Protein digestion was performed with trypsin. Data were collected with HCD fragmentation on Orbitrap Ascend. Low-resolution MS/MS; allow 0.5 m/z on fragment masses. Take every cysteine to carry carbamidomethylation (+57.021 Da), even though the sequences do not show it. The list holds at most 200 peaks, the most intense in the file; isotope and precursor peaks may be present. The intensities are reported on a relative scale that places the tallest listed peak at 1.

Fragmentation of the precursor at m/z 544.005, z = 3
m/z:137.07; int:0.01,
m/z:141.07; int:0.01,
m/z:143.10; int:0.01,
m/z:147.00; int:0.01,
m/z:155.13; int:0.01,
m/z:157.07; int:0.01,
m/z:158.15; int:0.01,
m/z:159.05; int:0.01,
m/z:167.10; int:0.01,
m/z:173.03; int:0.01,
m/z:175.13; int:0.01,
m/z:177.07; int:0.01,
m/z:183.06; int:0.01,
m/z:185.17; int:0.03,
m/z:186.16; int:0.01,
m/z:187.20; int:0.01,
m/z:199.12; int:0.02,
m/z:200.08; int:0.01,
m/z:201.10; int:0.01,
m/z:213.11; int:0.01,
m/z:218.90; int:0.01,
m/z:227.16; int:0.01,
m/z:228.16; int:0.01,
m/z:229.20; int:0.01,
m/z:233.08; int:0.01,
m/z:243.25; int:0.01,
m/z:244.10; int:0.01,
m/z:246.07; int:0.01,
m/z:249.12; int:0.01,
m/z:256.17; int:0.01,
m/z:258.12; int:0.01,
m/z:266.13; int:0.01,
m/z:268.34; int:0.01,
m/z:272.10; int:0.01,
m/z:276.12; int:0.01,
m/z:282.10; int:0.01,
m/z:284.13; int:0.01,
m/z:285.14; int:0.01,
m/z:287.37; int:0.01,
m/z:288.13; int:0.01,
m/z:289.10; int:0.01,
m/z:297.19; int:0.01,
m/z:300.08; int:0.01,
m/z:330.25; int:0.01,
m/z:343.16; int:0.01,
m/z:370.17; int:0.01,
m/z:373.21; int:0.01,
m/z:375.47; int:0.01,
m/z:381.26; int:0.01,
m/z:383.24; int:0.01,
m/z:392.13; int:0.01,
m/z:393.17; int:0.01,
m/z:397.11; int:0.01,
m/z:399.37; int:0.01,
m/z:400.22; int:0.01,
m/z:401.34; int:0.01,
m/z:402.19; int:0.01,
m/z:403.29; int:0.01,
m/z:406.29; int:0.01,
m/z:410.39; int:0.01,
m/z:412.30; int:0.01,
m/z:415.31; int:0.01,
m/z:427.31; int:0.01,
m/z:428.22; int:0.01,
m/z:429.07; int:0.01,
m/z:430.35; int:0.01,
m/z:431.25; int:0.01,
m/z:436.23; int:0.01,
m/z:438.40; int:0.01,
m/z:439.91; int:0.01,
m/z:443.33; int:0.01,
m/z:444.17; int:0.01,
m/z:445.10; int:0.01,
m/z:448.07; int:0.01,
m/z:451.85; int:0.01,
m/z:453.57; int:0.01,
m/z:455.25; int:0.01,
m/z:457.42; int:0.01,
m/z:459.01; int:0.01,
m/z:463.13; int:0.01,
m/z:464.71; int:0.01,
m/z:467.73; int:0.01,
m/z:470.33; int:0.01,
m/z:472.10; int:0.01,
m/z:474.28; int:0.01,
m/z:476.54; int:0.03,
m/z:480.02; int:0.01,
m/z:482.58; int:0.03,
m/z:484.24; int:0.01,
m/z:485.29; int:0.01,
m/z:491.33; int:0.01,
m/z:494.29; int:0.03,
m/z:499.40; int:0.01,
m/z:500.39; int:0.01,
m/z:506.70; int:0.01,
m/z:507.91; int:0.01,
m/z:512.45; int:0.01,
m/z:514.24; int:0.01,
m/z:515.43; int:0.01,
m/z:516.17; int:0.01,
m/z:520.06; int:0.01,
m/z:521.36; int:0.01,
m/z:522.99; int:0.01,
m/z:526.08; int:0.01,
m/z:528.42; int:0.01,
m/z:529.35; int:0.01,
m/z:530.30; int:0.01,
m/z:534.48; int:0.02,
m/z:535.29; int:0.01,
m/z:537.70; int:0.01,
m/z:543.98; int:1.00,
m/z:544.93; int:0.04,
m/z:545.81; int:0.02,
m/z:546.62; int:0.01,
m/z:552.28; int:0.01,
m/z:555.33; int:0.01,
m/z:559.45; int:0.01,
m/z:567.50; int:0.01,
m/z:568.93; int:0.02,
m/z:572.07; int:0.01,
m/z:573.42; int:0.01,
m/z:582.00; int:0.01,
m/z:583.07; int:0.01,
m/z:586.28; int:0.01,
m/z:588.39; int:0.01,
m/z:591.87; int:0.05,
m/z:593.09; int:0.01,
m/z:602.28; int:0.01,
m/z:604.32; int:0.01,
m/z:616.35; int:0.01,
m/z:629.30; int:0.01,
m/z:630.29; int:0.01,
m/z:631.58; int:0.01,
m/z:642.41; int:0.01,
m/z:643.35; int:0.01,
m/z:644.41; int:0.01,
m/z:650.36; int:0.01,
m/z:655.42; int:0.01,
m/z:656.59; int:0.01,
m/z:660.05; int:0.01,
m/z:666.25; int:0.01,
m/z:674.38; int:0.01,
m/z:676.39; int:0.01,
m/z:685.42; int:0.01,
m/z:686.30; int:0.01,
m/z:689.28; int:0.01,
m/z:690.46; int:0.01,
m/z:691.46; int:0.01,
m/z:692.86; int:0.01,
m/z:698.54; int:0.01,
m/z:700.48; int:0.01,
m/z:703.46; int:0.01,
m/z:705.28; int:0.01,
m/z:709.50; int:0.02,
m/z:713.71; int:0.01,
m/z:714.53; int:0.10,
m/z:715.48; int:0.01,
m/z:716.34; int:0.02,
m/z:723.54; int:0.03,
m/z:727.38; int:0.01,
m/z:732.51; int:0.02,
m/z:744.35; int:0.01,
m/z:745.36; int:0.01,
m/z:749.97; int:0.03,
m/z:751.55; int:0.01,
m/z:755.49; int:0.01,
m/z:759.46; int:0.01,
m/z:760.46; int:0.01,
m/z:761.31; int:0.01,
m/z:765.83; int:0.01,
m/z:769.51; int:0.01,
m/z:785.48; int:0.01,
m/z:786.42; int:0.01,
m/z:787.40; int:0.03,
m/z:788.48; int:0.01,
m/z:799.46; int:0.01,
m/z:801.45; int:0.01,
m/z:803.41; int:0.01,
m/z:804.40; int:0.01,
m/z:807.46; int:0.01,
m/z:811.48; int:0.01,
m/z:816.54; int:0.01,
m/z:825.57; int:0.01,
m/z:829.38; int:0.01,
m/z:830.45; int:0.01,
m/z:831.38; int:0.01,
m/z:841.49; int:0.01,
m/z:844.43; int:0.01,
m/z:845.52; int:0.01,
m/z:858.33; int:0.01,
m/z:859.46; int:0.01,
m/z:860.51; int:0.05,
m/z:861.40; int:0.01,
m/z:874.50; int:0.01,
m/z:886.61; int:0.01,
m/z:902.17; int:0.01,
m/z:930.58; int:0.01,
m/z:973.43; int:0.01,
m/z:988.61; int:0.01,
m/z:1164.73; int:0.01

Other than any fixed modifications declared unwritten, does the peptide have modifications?
Affirmative: a heavy SILAC label on R4, a heavy SILAC label on R11 and a heavy SILAC label on R15.

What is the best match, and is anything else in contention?
IAPR(+10.01)PASGPIR(+10.01)PIVR(+10.01), probability 99%

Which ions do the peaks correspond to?
284.13 (y2) | 494.29 (y4) | 591.87 (y11++) | 282.10 (b3) | 616.35 (b6) | 703.46 (b7) | 760.46 (b8) | 568.93 (b11++) | 749.97 (y14-H2O++) | 157.07 (a2) | 714.53 (b14-H2O++ or y13-H2O++)